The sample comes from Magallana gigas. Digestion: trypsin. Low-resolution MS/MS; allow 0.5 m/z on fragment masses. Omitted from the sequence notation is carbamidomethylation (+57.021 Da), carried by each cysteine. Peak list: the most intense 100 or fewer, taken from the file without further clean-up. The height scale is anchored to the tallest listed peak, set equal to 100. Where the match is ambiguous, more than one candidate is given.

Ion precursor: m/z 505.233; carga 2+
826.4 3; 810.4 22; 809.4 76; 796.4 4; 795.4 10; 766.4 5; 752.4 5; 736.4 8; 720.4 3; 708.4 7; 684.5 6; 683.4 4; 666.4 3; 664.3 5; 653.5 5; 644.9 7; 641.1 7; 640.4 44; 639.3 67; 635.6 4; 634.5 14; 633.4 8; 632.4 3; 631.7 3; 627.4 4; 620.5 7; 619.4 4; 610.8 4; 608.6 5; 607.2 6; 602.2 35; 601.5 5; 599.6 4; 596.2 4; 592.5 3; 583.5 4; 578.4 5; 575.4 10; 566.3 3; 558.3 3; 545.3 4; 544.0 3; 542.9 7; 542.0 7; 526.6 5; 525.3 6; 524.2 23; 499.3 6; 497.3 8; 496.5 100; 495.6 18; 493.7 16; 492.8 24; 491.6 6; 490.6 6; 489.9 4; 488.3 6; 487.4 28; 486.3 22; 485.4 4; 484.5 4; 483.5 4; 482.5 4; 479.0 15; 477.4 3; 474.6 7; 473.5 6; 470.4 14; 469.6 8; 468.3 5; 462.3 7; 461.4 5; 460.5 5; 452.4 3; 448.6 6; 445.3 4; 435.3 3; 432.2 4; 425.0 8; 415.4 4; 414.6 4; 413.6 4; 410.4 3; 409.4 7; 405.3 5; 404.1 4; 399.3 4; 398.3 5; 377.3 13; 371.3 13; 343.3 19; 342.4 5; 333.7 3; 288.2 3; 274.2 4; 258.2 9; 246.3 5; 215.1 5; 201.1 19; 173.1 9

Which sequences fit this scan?
AEGLDFSDR
Estimated probability: 0.99

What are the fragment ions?
173.1 → a2
201.1 → b2
258.2 → b3
343.3 → a4
371.3 → b4
377.3 → y3
468.3 → b5-H2O
486.3 → b5
496.5 → prec-H2O²⁺
524.2 → y4
525.3 → y4 isotope
633.4 → b6
639.3 → y5
720.4 → b7
752.4 → y6
809.4 → y7
810.4 → y7 isotope

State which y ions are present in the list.
y3, y4, y5, y6 and y7.

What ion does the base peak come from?
The peak at m/z 496.5 is assigned to prec-H2O²⁺, which represents the whole peptide after loss of water.